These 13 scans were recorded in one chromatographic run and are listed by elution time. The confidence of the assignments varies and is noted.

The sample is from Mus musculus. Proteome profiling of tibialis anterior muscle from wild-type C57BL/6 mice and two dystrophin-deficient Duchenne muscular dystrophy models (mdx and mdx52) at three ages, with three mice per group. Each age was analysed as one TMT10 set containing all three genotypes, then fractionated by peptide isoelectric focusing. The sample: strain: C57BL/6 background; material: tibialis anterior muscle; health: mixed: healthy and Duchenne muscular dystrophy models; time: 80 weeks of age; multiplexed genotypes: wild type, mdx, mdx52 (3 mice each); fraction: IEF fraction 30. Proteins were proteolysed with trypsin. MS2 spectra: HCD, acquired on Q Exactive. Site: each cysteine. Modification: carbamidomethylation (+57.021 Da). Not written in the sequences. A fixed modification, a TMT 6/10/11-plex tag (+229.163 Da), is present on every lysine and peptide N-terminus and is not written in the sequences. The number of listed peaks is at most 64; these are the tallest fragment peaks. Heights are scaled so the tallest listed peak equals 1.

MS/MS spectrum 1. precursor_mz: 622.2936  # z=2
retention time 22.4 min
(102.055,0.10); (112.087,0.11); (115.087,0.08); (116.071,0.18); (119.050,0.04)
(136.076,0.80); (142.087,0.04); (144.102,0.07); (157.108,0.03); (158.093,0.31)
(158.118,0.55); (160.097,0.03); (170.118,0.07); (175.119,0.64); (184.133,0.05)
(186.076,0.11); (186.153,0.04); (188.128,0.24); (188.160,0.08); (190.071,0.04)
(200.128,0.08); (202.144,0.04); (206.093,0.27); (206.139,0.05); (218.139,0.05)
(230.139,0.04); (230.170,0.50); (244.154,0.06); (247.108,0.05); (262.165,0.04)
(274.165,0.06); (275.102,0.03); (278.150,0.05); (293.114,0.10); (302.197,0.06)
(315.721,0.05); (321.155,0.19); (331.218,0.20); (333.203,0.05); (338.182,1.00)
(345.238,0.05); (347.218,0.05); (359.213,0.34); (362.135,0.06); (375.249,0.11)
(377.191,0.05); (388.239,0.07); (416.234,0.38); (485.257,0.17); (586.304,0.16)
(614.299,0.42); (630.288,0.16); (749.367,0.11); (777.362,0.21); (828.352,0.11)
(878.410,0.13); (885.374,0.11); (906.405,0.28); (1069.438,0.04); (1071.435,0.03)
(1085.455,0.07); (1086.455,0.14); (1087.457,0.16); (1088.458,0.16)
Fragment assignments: 102.055 immonium E; 112.087 immonium R-NH3; 136.076 immonium Y; 157.108 y1-H2O; 158.093 y1-NH3; 175.119 y1; 230.170 tag ion; 275.102 internal YE-H2O; 293.114 internal YE; 321.155 y2-NH3; 331.218 a1; 338.182 y2; 359.213 b1; 362.135 internal D[-18.0106]TY; 388.239 a2; 416.234 b2; 485.257 a3; 586.304 a4; 614.299 b4; 630.288 y4; 749.367 a5; 777.362 b5; 828.352 y6; 878.410 a6; 885.374 y7; 906.405 b6
ID: EGD[-18.0106]TYEYR
Estimated probability: 75%
Alternatives: EGDT[-18.0106]YEYR (10%)

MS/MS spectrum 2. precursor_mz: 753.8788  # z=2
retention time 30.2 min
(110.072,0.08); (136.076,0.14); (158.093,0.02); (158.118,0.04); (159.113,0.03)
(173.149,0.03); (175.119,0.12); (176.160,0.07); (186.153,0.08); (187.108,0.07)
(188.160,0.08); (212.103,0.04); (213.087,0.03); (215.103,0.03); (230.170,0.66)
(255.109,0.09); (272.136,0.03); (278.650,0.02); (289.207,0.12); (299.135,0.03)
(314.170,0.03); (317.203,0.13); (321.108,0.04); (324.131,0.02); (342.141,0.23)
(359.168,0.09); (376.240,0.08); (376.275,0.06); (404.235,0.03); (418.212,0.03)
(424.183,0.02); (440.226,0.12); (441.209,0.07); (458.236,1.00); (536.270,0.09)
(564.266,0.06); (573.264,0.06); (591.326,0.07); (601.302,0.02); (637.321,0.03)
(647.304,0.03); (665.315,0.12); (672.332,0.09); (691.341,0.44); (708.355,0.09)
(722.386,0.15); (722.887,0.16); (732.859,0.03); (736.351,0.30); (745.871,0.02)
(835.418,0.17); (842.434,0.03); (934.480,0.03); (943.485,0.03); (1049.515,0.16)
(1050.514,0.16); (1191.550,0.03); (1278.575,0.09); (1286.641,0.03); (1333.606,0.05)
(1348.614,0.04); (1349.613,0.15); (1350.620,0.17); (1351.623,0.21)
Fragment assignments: 158.093 y1-NH3; 159.113 internal VS-CO; 175.119 y1; 187.108 internal VS; 215.103 internal VD; 230.170 tag ion; 255.109 y2-NH3; 272.136 y2; 289.207 a1; 314.170 internal VVD; 317.203 b1; 342.141 y3-NH3; 359.168 y3; 376.240 a2; 404.235 b2; 440.226 y4-H2O; 441.209 y4-NH3; 458.236 y4; 536.270 a3; 564.266 b3; 573.264 y5; 637.321 a4; 647.304 b4-H2O; 665.315 b4; 672.332 y6; 708.355 a5; 736.351 b5; 835.418 b6; 842.434 y8; 934.480 b7; 943.485 y9; 1049.515 b8; 1050.514 b8 M+1
ID: SSCTAVVDVSD[-18.0106]R
Estimated probability: 90%
Alternatives: none found

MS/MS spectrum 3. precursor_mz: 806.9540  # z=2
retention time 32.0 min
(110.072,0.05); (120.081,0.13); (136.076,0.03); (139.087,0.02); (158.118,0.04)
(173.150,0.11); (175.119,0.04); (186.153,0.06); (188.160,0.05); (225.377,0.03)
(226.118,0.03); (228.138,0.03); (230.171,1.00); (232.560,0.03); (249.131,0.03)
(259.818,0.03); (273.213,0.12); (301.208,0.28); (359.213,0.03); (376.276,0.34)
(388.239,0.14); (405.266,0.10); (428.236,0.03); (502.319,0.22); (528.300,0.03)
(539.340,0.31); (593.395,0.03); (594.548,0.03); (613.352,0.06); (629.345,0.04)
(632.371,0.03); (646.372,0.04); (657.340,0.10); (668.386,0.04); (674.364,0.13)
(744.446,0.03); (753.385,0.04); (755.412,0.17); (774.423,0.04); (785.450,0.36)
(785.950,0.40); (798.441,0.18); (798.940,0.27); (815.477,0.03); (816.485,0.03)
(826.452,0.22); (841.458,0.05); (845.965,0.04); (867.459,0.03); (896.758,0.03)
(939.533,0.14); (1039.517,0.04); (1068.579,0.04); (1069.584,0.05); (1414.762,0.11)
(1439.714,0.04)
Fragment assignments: 136.076 immonium Y; 230.171 tag ion; 273.213 a1; 301.208 b1; 376.276 y1; 388.239 b2; 539.340 y2; 668.386 y3; 755.412 y4; 826.452 y5; 939.533 y6; 1068.579 y7; 1069.584 y7 M+1
ID: ASREIASEYK as its M+1 isotope
Estimated probability: 90%
Alternatives: none found

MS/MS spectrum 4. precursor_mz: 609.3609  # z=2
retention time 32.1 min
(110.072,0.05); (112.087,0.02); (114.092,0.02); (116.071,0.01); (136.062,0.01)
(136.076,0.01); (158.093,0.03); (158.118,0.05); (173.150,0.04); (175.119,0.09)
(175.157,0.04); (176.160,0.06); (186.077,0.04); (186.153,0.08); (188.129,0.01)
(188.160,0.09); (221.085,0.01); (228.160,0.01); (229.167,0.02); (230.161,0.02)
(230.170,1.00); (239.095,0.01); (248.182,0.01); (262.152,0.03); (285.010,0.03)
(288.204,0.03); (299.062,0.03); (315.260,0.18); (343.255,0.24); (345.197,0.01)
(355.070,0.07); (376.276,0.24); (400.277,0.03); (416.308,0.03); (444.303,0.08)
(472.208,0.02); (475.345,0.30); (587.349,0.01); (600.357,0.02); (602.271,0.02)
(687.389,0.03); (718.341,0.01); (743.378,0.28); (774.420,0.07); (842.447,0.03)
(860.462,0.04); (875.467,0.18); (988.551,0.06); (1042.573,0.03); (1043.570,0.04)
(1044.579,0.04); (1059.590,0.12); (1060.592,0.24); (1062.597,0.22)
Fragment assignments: 230.170 tag ion; 315.260 a1; 343.255 b1; 376.276 y1; 416.308 a2; 444.303 b2; 475.345 y2; 600.357 precursor-H2O++; 687.389 y4; 743.378 b5; 774.420 y5; 842.447 b6; 875.467 y6
ID: LTSD[-18.0106]DVK
Estimated probability: 45%
Alternatives: LTSDD[-18.0106]VK (45%)

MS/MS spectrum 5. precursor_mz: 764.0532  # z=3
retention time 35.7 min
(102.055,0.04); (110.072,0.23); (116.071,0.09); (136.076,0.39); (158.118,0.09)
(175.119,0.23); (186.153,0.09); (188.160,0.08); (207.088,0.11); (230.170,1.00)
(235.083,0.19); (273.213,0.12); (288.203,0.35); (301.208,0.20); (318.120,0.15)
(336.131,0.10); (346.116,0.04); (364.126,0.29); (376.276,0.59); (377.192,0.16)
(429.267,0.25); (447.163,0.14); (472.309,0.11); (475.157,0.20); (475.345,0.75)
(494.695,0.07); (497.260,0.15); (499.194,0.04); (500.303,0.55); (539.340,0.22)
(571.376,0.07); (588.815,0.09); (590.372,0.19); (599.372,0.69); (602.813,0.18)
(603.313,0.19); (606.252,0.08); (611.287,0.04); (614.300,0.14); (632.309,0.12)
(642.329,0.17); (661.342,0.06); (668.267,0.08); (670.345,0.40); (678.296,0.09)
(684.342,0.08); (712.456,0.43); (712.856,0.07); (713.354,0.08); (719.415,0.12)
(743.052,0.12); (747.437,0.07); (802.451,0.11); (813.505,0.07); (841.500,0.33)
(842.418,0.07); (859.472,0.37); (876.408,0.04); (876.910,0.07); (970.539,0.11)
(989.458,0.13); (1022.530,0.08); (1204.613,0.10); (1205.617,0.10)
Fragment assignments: 102.055 immonium E; 110.072 immonium H; 136.076 immonium Y; 207.088 internal D[-18.0106]H-CO; 230.170 tag ion; 235.083 internal D[-18.0106]H; 273.213 a1; 301.208 b1; 346.116 internal ED[-18.0106]H-H2O; 364.126 internal ED[-18.0106]H; 376.276 y1; 429.267 b2; 472.309 a3; 475.345 y2; 500.303 b3; 571.376 a4; 590.372 y3; 599.372 b4; 602.813 b9++; 603.313 b9++ M+1; 684.342 b10++; 712.456 b5; 712.856 b11++; 713.354 b11++ M+1; 719.415 y4; 802.451 y5-CH4SO; 813.505 a6; 841.500 b6; 859.472 y6-CH4SO; 970.539 b7; 1022.530 y7-CH4SO; 1204.613 b9; 1205.617 b9 M+1
ID: AQAVLEED[-18.0106]HYGM[+15.9949]EDVK
Estimated probability: 85%
Alternatives: none found

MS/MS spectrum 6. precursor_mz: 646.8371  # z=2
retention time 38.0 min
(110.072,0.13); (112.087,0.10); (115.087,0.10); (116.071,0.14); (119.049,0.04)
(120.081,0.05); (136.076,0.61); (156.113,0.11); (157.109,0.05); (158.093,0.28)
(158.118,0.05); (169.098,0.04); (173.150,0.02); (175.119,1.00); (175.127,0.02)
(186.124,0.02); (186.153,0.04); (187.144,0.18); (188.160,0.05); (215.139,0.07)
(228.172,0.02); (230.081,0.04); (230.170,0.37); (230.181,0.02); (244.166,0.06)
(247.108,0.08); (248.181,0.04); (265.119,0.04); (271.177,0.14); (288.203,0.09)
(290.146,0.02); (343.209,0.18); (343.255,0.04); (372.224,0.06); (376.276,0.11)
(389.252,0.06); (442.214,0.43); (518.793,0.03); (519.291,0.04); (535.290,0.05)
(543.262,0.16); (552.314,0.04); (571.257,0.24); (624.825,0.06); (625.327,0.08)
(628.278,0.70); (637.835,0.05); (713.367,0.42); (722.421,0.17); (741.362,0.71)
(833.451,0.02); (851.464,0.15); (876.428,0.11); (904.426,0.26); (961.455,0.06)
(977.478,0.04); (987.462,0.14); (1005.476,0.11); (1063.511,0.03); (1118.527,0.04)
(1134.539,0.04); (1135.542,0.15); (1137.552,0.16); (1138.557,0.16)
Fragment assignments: 112.087 immonium R-NH3; 136.076 immonium Y; 157.109 y1-H2O; 158.093 y1-NH3; 175.119 y1; 187.144 internal TL-CO; 215.139 internal TL; 230.170 tag ion; 247.108 internal YT-H2O; 265.119 internal YT; 271.177 y2-NH3; 288.203 y2; 372.224 y3-NH3; 389.252 y3; 442.214 b2; 535.290 y4-NH3; 543.262 a3; 552.314 y4; 571.257 b3; 628.278 b4; 637.835 precursor-H2O++; 713.367 a5; 722.421 y6; 741.362 b5; 833.451 y7-H2O; 851.464 y7; 876.428 a6; 904.426 b6; 977.478 a7; 987.462 b7-H2O; 1005.476 b7
ID: DD[-18.0106]EGLYTLR
Estimated probability: 45%
Alternatives: D[-18.0106]DEGLYTLR (45%)

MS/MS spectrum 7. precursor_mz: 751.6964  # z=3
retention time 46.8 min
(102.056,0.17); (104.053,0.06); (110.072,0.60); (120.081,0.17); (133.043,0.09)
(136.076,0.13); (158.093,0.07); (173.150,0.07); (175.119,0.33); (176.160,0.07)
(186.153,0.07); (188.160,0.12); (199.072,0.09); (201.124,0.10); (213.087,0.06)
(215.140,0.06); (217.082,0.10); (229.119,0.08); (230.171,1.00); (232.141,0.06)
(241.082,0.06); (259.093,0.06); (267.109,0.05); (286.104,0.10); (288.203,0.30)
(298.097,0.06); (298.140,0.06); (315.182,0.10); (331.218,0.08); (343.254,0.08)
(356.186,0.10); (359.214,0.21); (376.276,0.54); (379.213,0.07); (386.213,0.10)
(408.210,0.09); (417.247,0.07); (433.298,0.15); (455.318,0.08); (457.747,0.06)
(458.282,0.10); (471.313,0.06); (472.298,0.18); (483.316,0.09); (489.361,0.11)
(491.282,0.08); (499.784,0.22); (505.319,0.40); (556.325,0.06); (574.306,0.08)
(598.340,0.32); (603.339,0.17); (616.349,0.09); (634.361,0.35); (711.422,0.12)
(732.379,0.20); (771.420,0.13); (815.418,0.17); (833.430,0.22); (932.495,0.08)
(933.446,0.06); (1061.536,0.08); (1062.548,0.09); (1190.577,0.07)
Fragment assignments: 102.056 immonium E; 104.053 immonium M; 110.072 immonium H; 133.043 immonium C(cam); 230.171 tag ion; 331.218 a1; 359.214 b1; 376.276 y1; 386.213 y4++; 472.298 b2; 505.319 y2; 603.339 b3; 616.349 y3-H2O; 634.361 y3; 732.379 b4; 771.420 y4; 815.418 b5-H2O; 833.430 b5; 932.495 b6; 1061.536 b7; 1062.548 b7 M+1; 1190.577 b8
ID: ELMETVEEMCHEEK as its M+1 isotope
Estimated probability: 99%
Alternatives: none found

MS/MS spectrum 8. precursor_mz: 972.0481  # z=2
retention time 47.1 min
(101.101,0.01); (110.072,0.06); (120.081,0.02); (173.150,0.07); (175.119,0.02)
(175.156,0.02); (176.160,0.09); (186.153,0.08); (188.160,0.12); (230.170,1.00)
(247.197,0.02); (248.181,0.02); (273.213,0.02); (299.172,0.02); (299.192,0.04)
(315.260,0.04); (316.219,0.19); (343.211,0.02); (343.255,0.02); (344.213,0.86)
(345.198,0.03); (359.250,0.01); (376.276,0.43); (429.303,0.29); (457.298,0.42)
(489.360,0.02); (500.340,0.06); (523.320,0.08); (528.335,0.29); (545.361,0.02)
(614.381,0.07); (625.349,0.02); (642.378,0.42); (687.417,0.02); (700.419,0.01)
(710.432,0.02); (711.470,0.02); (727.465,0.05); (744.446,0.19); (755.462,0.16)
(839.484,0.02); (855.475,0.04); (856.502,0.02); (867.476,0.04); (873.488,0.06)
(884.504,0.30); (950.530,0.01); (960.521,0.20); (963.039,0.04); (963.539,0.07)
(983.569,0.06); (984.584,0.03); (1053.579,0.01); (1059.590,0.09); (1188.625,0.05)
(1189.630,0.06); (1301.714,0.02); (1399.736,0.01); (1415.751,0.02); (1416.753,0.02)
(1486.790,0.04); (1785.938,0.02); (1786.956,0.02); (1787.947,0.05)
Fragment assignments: 230.170 tag ion; 299.172 internal LAN; 316.219 a1; 344.213 b1; 359.250 y1-NH3; 376.276 y1; 429.303 a2; 457.298 b2; 489.360 y2; 500.340 a3; 528.335 b3; 614.381 a4; 625.349 b4-NH3; 642.378 b4; 727.465 a5; 744.446 y5; 755.462 b5; 855.475 y6-H2O; 867.476 b6-NH3; 873.488 y6; 884.504 b6; 960.521 y7; 963.039 precursor-H2O++; 963.539 precursor-NH3++; 983.569 b7; 1053.579 b8-NH3; 1059.590 y8; 1188.625 y9; 1189.630 y9 M+1; 1301.714 y10; 1415.751 y11; 1416.753 y11 M+1; 1486.790 y12
ID: NLANLEVSEGD[-18.0106]TIK
Estimated probability: 75%
Alternatives: NLANLEVSEGDT[-18.0106]IK (10%)

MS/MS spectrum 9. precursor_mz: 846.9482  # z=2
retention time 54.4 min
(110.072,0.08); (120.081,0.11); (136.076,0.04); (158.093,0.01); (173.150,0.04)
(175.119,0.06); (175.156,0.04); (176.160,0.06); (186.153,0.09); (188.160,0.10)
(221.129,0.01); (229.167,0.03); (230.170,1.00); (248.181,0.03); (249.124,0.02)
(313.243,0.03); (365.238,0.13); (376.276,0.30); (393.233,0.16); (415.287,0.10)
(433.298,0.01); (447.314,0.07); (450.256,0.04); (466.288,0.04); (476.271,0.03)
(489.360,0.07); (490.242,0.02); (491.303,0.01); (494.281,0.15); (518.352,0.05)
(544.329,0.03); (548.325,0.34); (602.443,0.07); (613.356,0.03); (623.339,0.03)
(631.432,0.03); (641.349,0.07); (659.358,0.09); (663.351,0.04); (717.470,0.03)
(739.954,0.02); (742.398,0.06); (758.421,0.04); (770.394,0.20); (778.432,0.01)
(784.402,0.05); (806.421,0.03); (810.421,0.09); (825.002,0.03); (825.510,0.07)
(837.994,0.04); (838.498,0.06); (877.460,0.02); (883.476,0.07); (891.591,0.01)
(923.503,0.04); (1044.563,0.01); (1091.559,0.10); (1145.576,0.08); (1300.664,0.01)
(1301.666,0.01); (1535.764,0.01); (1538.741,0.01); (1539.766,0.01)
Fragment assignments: 120.081 immonium F; 136.076 immonium Y; 230.170 tag ion; 365.238 a1; 393.233 b1; 466.288 a2; 476.271 b2-H2O; 491.303 y2; 494.281 b2; 548.325 y3; 613.356 a3; 623.339 b3-H2O; 641.349 b3; 663.351 y4; 742.398 a4; 770.394 b4; 810.421 y5; 883.476 b5; 923.503 y6; 1145.576 b7; 1300.664 y9; 1301.666 y9 M+1
ID: YTFEIFDGKD
Estimated probability: 99%
Alternatives: none found

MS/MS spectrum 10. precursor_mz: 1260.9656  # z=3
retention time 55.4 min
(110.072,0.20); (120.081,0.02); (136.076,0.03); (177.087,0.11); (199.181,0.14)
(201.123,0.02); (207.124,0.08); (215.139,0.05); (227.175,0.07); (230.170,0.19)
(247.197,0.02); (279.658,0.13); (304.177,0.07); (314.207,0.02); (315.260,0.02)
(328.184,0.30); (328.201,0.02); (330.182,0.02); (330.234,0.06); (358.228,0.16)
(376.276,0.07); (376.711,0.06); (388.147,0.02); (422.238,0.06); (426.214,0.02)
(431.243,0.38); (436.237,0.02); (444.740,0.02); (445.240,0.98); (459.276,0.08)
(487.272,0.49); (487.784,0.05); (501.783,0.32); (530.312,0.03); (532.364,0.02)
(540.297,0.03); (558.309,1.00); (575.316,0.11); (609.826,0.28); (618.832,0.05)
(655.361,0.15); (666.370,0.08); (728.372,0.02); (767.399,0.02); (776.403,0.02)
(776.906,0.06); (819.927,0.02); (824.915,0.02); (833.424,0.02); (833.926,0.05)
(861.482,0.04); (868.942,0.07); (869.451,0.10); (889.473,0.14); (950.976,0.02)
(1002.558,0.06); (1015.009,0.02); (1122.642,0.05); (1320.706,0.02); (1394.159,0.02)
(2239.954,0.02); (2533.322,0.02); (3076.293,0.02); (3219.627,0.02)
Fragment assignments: 110.072 immonium H; 120.081 immonium F; 136.076 immonium Y; 177.087 y2; 199.181 internal IL-CO; 201.123 internal SI; 215.139 internal LT; 227.175 internal IL; 230.170 tag ion; 314.207 internal SIL; 330.234 a1; 358.228 b1; 388.147 internal SDNA; 436.237 b6-H2O++; 445.240 b6++; 459.276 a2; 487.272 b2; 501.783 b7++; 530.312 a3; 540.297 b3-H2O; 558.309 b3; 575.316 b8++; 609.826 b9-H2O++; 618.832 b9++; 655.361 b4; 666.370 b10-H2O++; 767.399 b12-H2O++; 776.403 b12++; 824.915 b13-NH3++; 833.424 b13++; 861.482 a6; 868.942 b14++; 869.451 b14++ M+1; 889.473 b6; 1002.558 b7
ID: QEAPPHIFSISDNAYQFM[+15.9949]LTDRENQSILITG
Estimated probability: 90%
Alternatives: none found

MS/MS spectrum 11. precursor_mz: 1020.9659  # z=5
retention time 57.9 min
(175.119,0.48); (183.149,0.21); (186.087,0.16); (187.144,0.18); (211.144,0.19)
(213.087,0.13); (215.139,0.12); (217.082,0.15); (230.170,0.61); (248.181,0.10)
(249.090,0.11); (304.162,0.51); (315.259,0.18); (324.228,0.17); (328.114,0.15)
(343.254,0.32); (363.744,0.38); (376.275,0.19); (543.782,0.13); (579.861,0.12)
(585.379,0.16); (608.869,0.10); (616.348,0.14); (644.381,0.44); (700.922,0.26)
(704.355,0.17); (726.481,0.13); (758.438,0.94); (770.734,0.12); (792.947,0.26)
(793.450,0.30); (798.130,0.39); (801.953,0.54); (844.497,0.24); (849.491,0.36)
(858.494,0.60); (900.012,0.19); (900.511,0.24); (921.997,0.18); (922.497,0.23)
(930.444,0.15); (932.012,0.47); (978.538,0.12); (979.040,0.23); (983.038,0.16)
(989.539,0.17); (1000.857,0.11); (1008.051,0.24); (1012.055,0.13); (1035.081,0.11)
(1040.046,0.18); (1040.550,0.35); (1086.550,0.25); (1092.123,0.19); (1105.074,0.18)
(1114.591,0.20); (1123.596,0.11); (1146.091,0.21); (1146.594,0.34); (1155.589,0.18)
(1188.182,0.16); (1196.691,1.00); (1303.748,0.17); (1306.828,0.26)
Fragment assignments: 175.119 y1; 183.149 internal PI-CO; 186.087 internal AN; 187.144 internal TI-CO; 211.144 internal PI; 215.139 internal TI; 217.082 internal ES; 230.170 tag ion; 249.090 internal M[+15.9949]T; 304.162 y2; 315.259 a1; 324.228 internal PIL; 343.254 b1; 543.782 y9++; 579.861 b6++; 585.379 b3; 616.348 internal KEE; 644.381 b7++; 700.922 b8++; 704.355 y6; 758.438 b9++; 792.947 b10-H2O++; 793.450 b10-H2O++ M+1; 798.130 y19+++; 801.953 b10++; 849.491 b11-H2O++; 858.494 b11++; 921.997 y14++; 922.497 y14++ M+1; 930.444 y8; 932.012 b12++; 978.538 y15++; 979.040 y15++ M+1; 1035.081 y16++; 1040.046 b14++; 1040.550 b14++ M+1; 1086.550 y9; 1146.091 b16-H2O++; 1146.594 b16-H2O++ M+1; 1188.182 y19-NH3++; 1196.691 y19++
ID: LLESKEELDSLM[+15.9949]TDETIANVPILILGNKIDRPEAISEER as its M+3 isotope
Estimated probability: 90%
Alternatives: LLESKEELDSLM[+15.9949]TDETIAN[+0.9840]VPILILGNKIDRPEAISEER as its M+2 isotope (5%)

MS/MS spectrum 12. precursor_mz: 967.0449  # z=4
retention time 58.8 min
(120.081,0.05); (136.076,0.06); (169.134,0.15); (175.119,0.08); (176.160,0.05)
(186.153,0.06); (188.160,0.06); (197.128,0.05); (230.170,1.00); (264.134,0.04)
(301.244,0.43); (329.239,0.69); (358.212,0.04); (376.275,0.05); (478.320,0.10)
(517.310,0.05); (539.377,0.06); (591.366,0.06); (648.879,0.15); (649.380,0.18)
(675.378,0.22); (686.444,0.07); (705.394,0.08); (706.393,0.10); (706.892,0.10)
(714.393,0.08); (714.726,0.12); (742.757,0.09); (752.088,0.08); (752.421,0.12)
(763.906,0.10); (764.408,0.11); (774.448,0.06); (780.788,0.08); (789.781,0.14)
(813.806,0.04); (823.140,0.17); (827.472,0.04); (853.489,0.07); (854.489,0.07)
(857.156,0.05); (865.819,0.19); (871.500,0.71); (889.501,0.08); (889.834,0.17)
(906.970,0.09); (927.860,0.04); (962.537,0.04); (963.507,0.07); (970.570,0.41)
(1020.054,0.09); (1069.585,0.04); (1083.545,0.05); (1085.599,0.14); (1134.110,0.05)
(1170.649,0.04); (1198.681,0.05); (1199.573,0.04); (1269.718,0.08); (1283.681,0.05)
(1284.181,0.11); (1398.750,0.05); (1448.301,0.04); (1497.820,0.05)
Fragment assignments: 120.081 immonium F; 169.134 internal VP-CO; 175.119 y1; 197.128 internal VP; 230.170 tag ion; 301.244 a1; 329.239 b1; 358.212 internal PLF; 478.320 b6++; 517.310 y5; 539.377 b3; 591.366 b8++; 648.879 b9++; 649.380 b9++ M+1; 675.378 y7; 686.444 b4; 706.393 b10++; 706.892 b10++ M+1; 714.393 b14+++; 714.726 b14+++ M+1; 752.088 b15+++; 752.421 b15+++ M+1; 763.906 b11++; 764.408 b11++ M+1; 774.448 y8; 789.781 b16+++; 853.489 y9-H2O; 854.489 y9-H2O M+1; 865.819 b18+++; 871.500 y9; 889.501 b19+++; 889.834 b19+++ M+1; 962.537 precursor-NH3++++; 970.570 y10; 1085.599 y11; 1198.681 y12; 1269.718 y13; 1398.750 y14; 1497.820 y15
ID: VPLFIRPEDDDEKQLLVEAIDVPVGTATLGR as its M+1 isotope
Estimated probability: 90%
Alternatives: none found

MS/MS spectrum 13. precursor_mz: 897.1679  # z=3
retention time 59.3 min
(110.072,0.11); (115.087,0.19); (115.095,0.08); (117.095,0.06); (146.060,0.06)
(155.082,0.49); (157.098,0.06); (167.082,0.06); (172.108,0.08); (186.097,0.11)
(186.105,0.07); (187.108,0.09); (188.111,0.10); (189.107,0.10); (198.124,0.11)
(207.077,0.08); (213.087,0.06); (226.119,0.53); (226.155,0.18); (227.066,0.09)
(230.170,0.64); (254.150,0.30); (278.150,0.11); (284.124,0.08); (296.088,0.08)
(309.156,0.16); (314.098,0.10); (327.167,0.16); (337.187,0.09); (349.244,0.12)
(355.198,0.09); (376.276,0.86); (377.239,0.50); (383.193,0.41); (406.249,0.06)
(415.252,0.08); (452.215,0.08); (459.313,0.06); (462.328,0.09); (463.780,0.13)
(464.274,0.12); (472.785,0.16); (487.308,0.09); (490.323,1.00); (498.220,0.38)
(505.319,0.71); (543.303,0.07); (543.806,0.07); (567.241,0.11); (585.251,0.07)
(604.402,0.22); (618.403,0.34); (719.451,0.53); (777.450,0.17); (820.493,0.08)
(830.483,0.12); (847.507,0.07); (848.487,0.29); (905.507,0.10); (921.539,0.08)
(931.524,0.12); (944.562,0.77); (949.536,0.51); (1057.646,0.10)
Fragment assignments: 155.082 internal PG; 157.098 internal GV; 187.108 internal SV; 198.124 internal PQ-CO; 226.119 internal PQ; 230.170 tag ion; 254.150 internal PGV; 309.156 internal PQT-H2O; 327.167 internal PQT; 349.244 a1; 355.198 internal TPGV; 376.276 y1; 377.239 b1; 383.193 internal PGVE; 415.252 y5-H2O++; 462.328 a2; 463.780 y6-H2O++; 464.274 y6-NH3++; 472.785 y6++; 487.308 y2-H2O; 490.323 b2; 498.220 internal PGVED; 505.319 y2; 585.251 internal PGVEDS; 618.403 y3; 719.451 y4; 777.450 b4; 820.493 a5; 830.483 b5-H2O; 847.507 y5; 848.487 b5; 921.539 a6; 931.524 b6-H2O; 944.562 y6; 949.536 b6; 1057.646 y7
ID: FLPW[+3.9949]ATPGVEDSVLPQTLEK
Estimated probability: 90%
Alternatives: none found